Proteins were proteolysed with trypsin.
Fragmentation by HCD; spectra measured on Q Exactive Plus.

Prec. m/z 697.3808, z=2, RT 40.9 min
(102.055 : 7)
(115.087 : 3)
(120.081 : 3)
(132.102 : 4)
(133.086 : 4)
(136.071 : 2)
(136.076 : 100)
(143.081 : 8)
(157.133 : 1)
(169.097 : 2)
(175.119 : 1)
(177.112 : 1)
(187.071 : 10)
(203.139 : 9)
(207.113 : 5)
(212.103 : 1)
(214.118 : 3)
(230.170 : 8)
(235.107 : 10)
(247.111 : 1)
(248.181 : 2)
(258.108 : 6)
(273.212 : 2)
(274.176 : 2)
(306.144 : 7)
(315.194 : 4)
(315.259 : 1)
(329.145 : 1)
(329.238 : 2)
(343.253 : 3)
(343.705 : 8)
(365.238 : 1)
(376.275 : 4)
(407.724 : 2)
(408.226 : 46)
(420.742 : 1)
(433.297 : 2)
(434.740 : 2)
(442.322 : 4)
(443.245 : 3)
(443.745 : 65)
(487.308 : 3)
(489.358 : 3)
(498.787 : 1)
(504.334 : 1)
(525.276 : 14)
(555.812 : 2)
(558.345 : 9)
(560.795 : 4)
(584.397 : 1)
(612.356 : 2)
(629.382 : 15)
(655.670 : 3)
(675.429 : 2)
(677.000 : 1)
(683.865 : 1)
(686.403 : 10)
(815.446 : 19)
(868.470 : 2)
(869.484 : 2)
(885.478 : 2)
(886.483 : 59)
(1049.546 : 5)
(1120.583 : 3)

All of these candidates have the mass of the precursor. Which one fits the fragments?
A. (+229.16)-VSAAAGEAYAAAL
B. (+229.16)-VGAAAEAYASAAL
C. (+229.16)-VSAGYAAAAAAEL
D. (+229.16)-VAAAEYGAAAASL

A, peptide (+229.16)-VSAAAGEAYAAAL. Matched b and y ions: 12 for A, 5 for B, 3 for C and 2 for D.

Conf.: 99%
Marked peaks: 102.055 immonium E, 115.087 internal AA-CO, 132.102 y1, 136.076 immonium Y, 143.081 internal AA, 187.071 internal GE, 203.139 y2, 207.113 internal AY-CO, 214.118 internal AAA, 230.170 intact tag, 235.107 internal AY, 258.108 internal AGE, 274.176 y3, 306.144 internal AYA, 329.145 internal AAGE, 329.238 b1, 487.308 b3, 558.345 b4, 629.382 b5, 686.403 b6, 815.446 b7, 868.470 b8-H2O, 886.483 b8, 1049.546 b9, 1120.583 b10